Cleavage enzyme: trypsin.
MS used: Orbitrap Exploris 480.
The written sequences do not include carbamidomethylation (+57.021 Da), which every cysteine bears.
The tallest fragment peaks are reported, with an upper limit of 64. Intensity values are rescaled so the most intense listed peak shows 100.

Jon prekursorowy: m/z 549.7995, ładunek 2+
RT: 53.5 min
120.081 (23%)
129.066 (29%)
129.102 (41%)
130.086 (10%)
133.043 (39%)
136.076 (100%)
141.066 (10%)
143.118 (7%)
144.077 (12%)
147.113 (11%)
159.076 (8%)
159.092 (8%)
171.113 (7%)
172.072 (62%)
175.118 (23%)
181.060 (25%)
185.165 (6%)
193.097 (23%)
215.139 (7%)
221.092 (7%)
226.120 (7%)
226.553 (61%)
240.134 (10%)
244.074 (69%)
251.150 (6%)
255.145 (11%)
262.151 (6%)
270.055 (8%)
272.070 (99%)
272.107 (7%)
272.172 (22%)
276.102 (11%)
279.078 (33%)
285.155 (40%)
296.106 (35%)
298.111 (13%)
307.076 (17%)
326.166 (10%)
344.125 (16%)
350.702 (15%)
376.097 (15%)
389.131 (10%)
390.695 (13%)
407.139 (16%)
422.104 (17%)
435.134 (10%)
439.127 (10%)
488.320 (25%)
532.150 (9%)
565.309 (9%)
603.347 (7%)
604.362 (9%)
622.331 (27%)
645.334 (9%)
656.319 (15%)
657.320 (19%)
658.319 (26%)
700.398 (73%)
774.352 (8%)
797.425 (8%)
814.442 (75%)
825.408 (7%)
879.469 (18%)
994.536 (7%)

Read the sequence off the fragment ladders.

A neutral mass of 1097.584 Da follows from the precursor at m/z 549.7995 with charge 2+.

y series, read from the C-terminus, starting from water plus a proton (19.018):
y1 175.118: +156.100 = R
y2 262.151: +87.033 = S
y4 488.320: +226.169 = a gap consistent with L/I + L/I
y5 603.347: +115.027 = D
y6 700.398: +97.051 = P
y7 814.442: +114.044 = N
The gap from the last y ion to the whole peptide (MH+) is 284.15, which corresponds to a gap, perhaps Q + R

b series, read from the N-terminus, beginning at a proton (1.007):
b2 172.072: +171.065 = a gap, perhaps G + N
b3 285.155: +113.083 = L/I

So far the sequence reads [gap 171.065]LNPD[gap 226.169]SR, with masses in place of the unread parts. I and L are not distinguished.

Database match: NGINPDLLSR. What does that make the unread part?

171.065 Da is NG, whose residues add up to 171.064.
226.169 Da is LL, whose residues add up to 226.168.
Whole peptide: calculated 1097.583 Da, measured 1097.584.

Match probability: 0.99
Fragment ions:
  144.077 a2
  172.072 b2
  175.118 y1
  262.151 y2
  285.155 b3
  350.702 y6++
  488.320 y4
  603.347 y5
  700.398 y6
  814.442 y7